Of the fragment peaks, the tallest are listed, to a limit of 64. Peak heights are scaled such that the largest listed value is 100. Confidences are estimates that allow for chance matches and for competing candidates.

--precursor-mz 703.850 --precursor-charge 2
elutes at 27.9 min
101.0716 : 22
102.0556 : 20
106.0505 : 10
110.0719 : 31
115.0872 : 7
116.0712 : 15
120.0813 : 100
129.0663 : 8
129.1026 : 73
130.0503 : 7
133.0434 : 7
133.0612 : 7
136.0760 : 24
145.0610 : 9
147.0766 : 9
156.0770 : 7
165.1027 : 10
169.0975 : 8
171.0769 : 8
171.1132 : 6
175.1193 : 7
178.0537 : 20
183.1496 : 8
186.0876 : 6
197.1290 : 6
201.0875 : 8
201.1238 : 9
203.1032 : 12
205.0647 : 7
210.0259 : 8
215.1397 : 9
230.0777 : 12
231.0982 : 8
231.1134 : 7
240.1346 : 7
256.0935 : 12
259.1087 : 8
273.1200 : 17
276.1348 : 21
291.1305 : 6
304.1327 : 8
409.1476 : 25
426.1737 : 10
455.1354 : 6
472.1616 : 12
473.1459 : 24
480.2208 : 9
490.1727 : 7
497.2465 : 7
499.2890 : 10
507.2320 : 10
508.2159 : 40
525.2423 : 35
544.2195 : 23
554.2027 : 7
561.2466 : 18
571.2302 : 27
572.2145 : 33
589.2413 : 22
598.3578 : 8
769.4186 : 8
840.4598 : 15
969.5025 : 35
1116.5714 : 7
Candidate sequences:
1. KAVAEVNGAEFQGS (firm)
Molecular formula: C60H95N17O22
Theoretical neutral mass: 1405.6838 Da
Cleavages seen: 7 of 13
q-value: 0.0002
Measured neutral mass: 1405.685 Da
Order not shown by the fragments: K1-E5, N7-G8, Q12-G13
Fragment annotation: 120.0813: imm(F), 969.5025: b10, 101.0716: imm(Q), 102.0556: imm(E), 273.1200: y3-H2O, 840.4598: b9, 106.0505: y1, 499.2890: b5, 145.0610: y2-H2O, 598.3578: b6, 769.4186: b8, 1116.5714: b11, 291.1305: y3

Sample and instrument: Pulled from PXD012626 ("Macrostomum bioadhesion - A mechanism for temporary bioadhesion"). The analysed material came from Macrostomum lignano. Cleavage enzyme: Lys-N. Spectra from Q Exactive, fragmentation method HCD.